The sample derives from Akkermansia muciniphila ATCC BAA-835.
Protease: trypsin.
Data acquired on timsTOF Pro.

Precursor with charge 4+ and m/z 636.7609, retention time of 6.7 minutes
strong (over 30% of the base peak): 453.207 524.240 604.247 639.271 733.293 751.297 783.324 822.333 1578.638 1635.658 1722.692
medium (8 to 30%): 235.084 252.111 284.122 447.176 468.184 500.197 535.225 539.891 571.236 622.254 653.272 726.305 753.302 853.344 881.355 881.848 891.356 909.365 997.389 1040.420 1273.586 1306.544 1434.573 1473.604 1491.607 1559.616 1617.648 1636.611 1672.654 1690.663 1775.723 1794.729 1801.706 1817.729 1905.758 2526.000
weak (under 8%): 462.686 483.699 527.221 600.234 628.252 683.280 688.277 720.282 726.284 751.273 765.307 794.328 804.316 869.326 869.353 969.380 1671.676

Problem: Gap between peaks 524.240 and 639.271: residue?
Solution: With a residue mass of 115.027, aspartate (D) matches the gap of 115.031.

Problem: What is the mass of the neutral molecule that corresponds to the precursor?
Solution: 2543.014 Da [(m/z − 1.00728) × 4].

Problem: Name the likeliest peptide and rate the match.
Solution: NHPEGSEASGSGEHQADAGSDAYDR (prob. 98%)

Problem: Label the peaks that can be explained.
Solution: y(3) at 453.207, y(4) at 524.240, y(5) at 639.271, y(6) at 726.305, y(7) at 783.324, y(9) at 969.380, y(10) at 1040.420, y(12)++ at 653.272, y(13) at 1434.573, y(14) at 1491.607, y(15) at 1578.638, y(16) at 1635.658, y(17) at 1722.692, b(2) at 252.111, b(5) at 535.225, b(6) at 622.254, b(7) at 751.297, b(8) at 822.333, b(9) at 909.365, b(10)++ at 483.699, b(11)++ at 527.221, b(17) at 1690.663, b(18)++ at 881.355, b(20) at 1905.758, y(7)-H2O at 765.307, y(14)-H2O at 1473.604, y(16)-H2O at 1617.648, y(17)-NH3++ at 853.344, y(18)-H2O at 1775.723, b(2)-NH3 at 235.084, b(6)-H2O at 604.247, b(7)-H2O at 733.293, b(8)-H2O at 804.316, b(9)-H2O at 891.356, b(17)-H2O at 1672.654, b(19)-NH3 at 1801.706, internal PEG at 284.122, internal PEGSE at 500.197, internal PEGSEA at 571.236

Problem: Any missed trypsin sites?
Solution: Missed cleavages: none.

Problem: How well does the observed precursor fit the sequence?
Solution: Theory gives m/z 636.7618; the error is then -1.4 ppm.

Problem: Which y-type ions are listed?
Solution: y3, y4, y5, y6, y7, y9, y10, y12, y13, y14, y15, y16 and y17.

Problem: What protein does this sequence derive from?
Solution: Transcriptional regulator, TraR/DksA family (Amuc_0096, B2ULP7), residues 87 to 111.